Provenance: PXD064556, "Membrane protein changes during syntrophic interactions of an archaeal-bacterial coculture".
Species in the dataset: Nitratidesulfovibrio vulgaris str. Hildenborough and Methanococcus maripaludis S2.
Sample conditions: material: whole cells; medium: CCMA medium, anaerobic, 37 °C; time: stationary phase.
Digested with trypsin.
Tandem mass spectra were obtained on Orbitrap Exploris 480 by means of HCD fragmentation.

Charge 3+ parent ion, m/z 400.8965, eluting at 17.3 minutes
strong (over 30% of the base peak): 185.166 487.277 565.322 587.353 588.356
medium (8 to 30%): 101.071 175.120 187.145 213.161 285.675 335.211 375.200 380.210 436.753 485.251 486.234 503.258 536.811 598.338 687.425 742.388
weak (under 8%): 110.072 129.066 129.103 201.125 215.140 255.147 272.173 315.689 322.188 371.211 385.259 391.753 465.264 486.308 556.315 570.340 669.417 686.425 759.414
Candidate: AGVTLEEAVRR [0.99]
Modified residues: none; Molecular formula: C50H89N17O17; Theoretical neutral mass: 1199.6622 Da; Precursor mass error: +4.5 ppm; Matched intensity: 38%; Backbone bonds with an ion: 7 of 10; Protein match: Rhodanese-like domain protein (DVU_1368, Q72CB5); Neutral mass: 1199.668 Da
Peak annotations:
175.120  y1 +R
315.689  y5(2+)
759.414  y6 +E
380.210  y6(2+)
436.753  y7(2+) +L
487.277  y8(2+) +T
536.811  y9(2+) +V
565.322  y10(2+) +G
129.066  b2 +AG
742.388  y6-17
556.315  y10-18(2+)
101.071  a2
Probable co-eluting peptide: LVTTLPR (2+), giving b2 213.161, y2 272.173, y3 385.259, y4 486.308, y5 587.353, y6 686.425